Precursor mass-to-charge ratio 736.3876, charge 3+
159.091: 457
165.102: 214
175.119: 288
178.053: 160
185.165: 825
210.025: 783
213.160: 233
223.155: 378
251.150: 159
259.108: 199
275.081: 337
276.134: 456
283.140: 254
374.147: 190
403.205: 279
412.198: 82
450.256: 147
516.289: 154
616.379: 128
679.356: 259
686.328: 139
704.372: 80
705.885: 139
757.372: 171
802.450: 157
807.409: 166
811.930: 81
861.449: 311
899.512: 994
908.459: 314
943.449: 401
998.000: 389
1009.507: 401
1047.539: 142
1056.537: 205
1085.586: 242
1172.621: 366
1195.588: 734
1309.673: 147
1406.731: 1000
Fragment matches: 1406.731 (y11), 899.512 (y7), 185.165 (a2), 159.091 (immonium W), 998.000 (y17++), 1172.621 (y9), 275.081 (GGC[Carbamidomethyl] internal), 908.459 (b16-NH3++), 175.119 (y1), 1085.586 (y8), 213.160 (b2), 374.147 (VGGC[Carbamidomethyl] internal), 802.450 (y6), 1309.673 (y10), 450.256 (y7++), 1047.539 (y18++), 616.379 (y5), 412.198 (PWQ internal)
Call: IVGGC[Carbamidomethyl]VSKPHSWPWQISLR (99%)
PTMs: carbamidomethylation on C5
Calculated monoisotopic mass: 2206.1470 Da
Precursor error: -2.7 ppm
Share of listed intensity explained: 51%
Cleavages seen: 10 of 18
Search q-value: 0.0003
Observed mass: 2206.141 Da

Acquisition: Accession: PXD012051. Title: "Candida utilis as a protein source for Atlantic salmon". Sample source (organism): Salmo salar. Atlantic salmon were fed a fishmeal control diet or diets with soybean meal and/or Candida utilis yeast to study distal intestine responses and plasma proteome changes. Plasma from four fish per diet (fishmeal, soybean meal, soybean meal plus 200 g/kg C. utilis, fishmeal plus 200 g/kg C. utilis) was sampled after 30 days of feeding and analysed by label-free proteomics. Conditions of this sample: material: blood plasma. Proteins were cut into peptides with trypsin. The peptides were measured on Q Exactive.